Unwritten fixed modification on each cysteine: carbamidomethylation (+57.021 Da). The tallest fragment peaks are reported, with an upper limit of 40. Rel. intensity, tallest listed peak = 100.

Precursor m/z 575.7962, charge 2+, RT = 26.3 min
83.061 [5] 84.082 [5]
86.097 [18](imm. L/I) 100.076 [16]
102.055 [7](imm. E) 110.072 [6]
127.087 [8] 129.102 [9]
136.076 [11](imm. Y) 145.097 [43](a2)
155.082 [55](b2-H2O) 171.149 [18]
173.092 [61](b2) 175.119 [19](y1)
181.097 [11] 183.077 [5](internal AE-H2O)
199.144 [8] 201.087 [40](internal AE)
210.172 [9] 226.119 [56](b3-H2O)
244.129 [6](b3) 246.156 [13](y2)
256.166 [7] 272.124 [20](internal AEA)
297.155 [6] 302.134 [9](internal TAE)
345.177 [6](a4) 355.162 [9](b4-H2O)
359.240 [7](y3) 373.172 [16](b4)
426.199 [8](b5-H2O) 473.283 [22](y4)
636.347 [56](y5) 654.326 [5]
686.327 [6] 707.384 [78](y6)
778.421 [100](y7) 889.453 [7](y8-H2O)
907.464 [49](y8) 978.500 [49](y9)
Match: ATAEAAYNIAR, very high, 99%
Mods: none
Calculated monoisotopic mass: 1149.5778 Da
Precursor mass error: +0.0 ppm
Cleavages seen: 9 of 10
Taxon: Cupriavidus necator
Precursor neutral mass: 1149.578 Da
Residues the ladder does not order: A1-T2

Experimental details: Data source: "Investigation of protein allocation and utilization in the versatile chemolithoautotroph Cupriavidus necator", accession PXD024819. This one is from Cupriavidus necator H16. Recorded for this sample: strain: H16 (DSM 428); genome: GCA_000009285.2; material: whole cells; setting: chemostat steady state; medium: minimal medium, ammonium limitation (fructose carbon source); dilution rate: 0.25 per hour. Peptides were generated by digestion with trypsin. Recorded with HCD fragmentation (instrument: Q Exactive HF).